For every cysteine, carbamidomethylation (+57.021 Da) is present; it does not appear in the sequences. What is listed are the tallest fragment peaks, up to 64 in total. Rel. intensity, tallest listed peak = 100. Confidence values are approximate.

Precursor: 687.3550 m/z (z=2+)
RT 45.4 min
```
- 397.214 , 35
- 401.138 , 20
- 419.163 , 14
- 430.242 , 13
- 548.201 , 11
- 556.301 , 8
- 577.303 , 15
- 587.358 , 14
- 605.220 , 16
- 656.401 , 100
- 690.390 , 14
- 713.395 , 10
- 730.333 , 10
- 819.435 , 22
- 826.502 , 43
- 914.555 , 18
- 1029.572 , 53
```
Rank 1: [Formyl]-FDQEGLPADLIK
ID confidence: less likely, 35%
Next best: anything else, more likely than not, 65%
Precursor neutral mass: 1372.695 Da
Identified fragments:
```
- 397.214 , 35 = ?
- 401.138 , 20 = b3-H2O
- 419.163 , 14 = b3
- 430.242 , 13 = ?
- 548.201 , 11 = b4
- 556.301 , 8 = ?
- 577.303 , 15 = ?
- 587.358 , 14 = ?
- 605.220 , 16 = b5
- 656.401 , 100 = y6
- 690.390 , 14 = ?
- 713.395 , 10 = ?
- 730.333 , 10 = ?
- 819.435 , 22 = ?
- 826.502 , 43 = y8
- 914.555 , 18 = ?
- 1029.572 , 53 = ?
```

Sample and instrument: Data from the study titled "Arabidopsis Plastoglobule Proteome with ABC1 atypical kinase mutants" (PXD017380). Source organism: Arabidopsis thaliana. Experimental condition: strain: Col-0; time: 2.5 weeks growth; medium: soil, 16 hour photoperiod. Cleaved with trypsin. The instrument used was Q Exactive.